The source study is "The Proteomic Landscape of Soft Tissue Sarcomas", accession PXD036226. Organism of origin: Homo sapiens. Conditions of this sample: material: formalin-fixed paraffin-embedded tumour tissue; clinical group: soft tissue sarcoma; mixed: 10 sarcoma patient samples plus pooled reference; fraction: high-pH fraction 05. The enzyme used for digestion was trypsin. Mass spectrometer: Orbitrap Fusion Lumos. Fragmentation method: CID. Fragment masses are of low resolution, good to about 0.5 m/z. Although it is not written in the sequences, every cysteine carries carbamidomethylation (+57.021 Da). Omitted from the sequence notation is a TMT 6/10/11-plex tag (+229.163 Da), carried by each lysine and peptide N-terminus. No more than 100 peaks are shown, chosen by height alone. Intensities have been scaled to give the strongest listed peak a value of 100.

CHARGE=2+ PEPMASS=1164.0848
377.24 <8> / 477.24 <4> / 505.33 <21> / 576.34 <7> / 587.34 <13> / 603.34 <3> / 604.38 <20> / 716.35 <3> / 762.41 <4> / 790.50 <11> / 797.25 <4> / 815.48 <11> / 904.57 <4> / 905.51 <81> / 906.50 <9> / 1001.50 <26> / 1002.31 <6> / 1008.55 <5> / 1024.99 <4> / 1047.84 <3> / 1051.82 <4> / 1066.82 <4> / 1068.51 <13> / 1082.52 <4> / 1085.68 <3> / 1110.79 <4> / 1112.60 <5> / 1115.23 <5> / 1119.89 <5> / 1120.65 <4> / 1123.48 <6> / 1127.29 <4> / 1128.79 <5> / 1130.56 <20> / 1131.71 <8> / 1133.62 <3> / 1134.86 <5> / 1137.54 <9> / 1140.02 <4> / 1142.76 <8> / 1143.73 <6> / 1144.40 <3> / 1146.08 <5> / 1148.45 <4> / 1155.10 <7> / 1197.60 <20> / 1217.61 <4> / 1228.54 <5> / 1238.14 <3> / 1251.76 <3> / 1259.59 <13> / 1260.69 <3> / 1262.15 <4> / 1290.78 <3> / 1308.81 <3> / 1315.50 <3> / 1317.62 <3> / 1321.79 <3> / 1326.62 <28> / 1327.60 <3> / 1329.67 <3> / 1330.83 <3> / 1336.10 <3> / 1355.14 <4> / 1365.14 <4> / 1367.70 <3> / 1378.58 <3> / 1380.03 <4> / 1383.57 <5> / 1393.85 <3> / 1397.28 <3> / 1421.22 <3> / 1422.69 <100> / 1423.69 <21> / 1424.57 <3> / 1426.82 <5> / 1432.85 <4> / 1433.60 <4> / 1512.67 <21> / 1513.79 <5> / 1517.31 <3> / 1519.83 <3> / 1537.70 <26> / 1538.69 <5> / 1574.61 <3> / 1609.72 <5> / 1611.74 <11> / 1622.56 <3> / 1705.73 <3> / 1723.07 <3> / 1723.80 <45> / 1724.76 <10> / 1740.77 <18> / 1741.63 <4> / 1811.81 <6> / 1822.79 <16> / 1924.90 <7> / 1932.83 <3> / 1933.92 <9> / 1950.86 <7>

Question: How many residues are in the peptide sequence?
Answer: Residue count: 17.

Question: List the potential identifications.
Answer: FQVWDYEEGEVEALLDR - 99%

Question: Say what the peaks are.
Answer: 716.35 -> y6 | 815.48 -> y7 | 1001.50 -> y9 | 1130.56 -> y10 | 1259.59 -> y11 | 1422.69 -> y12 | 1537.70 -> y13 | 1723.80 -> y14 | 1822.79 -> y15 | 1950.86 -> y16 | 377.24 -> b1 | 505.33 -> b2 | 604.38 -> b3 | 790.50 -> b4 | 905.51 -> b5 | 1068.51 -> b6 | 1197.60 -> b7 | 1326.62 -> b8 | 1383.57 -> b9 | 1512.67 -> b10 | 1611.74 -> b11 | 1740.77 -> b12 | 1811.81 -> b13 | 1924.90 -> b14 | 1112.60 -> y10-18 | 1705.73 -> y14-18 | 1932.83 -> y16-18 | 1933.92 -> y16-17 | 477.24 -> a2 | 576.34 -> a3 | 762.41 -> a4 | 587.34 -> y5 or b3-17 | 1155.10 -> prec-18^2+ | 906.50 -> b5 iso1 | 1002.31 -> y9 iso1 | 1131.71 -> y10 iso1 | 1260.69 -> y11 iso1 | 1327.60 -> b8 iso1 | 1423.69 -> y12 iso1 | 1513.79 -> b10 iso1 | 1538.69 -> y13 iso1 | 1724.76 -> y14 iso1 | 1741.63 -> b12 iso1